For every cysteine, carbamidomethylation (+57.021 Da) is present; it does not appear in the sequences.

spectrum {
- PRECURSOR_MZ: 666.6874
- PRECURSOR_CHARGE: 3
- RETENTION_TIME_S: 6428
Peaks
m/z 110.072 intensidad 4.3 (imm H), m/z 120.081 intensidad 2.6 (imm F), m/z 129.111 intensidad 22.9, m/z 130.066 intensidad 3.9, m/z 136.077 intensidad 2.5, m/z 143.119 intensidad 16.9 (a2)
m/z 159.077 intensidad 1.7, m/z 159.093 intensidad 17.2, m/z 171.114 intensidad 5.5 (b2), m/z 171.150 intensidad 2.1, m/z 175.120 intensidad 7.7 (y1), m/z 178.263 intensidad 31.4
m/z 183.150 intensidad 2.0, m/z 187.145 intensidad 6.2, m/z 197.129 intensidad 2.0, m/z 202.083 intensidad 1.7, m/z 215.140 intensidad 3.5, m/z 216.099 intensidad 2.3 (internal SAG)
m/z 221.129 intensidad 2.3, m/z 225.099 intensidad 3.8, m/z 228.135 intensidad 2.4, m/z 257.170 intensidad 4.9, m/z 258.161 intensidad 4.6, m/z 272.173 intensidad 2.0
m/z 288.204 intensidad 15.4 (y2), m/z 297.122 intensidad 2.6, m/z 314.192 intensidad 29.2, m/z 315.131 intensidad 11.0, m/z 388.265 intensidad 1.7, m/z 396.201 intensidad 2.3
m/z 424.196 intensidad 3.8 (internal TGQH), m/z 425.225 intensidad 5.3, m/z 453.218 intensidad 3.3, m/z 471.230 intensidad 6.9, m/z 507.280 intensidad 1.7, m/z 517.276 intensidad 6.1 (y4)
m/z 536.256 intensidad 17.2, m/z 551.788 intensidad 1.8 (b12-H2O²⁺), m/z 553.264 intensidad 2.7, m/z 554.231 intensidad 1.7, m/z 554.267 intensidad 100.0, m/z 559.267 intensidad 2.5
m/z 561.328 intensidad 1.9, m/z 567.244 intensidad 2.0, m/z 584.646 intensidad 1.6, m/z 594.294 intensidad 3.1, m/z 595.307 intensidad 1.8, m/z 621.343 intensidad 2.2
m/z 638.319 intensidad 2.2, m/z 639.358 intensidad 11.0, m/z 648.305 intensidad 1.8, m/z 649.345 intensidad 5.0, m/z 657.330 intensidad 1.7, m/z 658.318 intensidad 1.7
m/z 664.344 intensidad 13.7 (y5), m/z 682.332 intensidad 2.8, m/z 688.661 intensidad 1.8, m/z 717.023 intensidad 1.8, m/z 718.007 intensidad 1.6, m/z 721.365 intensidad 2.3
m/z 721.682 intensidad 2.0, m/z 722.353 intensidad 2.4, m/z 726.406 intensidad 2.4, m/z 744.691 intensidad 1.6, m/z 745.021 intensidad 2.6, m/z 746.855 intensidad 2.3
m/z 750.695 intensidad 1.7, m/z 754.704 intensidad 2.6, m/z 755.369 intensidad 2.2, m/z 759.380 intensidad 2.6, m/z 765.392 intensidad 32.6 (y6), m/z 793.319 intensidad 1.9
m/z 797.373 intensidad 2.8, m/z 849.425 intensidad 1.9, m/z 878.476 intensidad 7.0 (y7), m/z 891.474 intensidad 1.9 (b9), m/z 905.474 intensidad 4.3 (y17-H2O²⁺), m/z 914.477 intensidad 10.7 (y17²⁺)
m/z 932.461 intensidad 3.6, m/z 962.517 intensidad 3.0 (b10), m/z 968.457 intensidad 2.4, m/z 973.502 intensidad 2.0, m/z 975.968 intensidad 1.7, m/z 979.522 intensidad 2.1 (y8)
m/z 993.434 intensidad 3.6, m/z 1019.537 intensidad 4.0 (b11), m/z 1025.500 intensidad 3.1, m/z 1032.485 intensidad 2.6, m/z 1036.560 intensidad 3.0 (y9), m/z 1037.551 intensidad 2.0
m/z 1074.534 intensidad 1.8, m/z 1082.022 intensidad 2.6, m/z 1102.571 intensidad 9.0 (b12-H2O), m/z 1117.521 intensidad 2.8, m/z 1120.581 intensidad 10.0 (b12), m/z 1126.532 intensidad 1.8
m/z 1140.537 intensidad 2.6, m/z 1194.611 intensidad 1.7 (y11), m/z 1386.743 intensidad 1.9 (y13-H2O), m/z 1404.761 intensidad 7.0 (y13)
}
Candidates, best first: {"AVTGQHPLSAGTITFNDIR": "near certain, 99%"}
Mods: none
Calculated monoisotopic mass: 1997.0330 Da
Precursor mass error: +3.7 ppm
Explained intensity: 30%
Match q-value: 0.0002
Taxon: Rhizobium etli
Observed mass: 1997.040 Da
Residues whose order the peaks leave open: A1-V2, T3-H6, P7-L8, N16-D17

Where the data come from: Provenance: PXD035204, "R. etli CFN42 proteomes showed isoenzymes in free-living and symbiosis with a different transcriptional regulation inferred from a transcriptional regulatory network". The analysed material came from Rhizobium etli CFN 42. Conditions of this sample: strain: CFN42; material: bacteroids from root nodules; setting: symbiosis with Phaseolus vulgaris; time: 18 days post-inoculation. Proteins were digested with trypsin. The fragmentation method was HCD, and the measurements were made on LTQ.